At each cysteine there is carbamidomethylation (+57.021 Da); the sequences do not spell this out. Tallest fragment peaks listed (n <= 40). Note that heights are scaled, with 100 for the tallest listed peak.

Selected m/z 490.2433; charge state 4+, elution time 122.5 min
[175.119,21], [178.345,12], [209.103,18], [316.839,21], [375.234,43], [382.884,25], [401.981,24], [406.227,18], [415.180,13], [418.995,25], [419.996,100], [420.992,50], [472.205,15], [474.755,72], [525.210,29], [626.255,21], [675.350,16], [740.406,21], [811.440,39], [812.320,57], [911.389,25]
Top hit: [Gln->pyro-Glu]-QFHETADVVHAVEHSLR (very high)
Mods: cyclisation to pyroglutamate on the N-terminus
Chemical formula: C86H128N26O27
Theoretical neutral mass: 1956.9442 Da
Mass error: -0.1 ppm
Bond coverage: 9 of 16
Taxon: Aquifex aeolicus
Observed mass: 1956.944 Da
Ions assigned:
[175.119,21] <y1+>, [178.345,12] <?>, [209.103,18] <internal-HA>, [316.839,21] <y8+++>, [375.234,43] <y3+>, [382.884,25] <y10+++>, [401.981,24] <?>, [406.227,18] <y7++>, [415.180,13] <?>, [418.995,25] <?>, [419.996,100] <?>, [420.992,50] <?>, [472.205,15] <?>, [474.755,72] <y8++>, [525.210,29] <b4+>, [626.255,21] <b5+>, [675.350,16] <?>, [740.406,21] <y6+>, [811.440,39] <y7+>, [812.320,57] <b7+>, [911.389,25] <b8+>

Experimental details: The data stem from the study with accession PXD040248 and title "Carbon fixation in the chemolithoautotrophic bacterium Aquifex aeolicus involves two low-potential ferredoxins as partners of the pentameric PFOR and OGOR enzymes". This sample is of Aquifex aeolicus origin. The peptides come from proteins digested with trypsin. Recorded with HCD fragmentation (instrument: Q Exactive).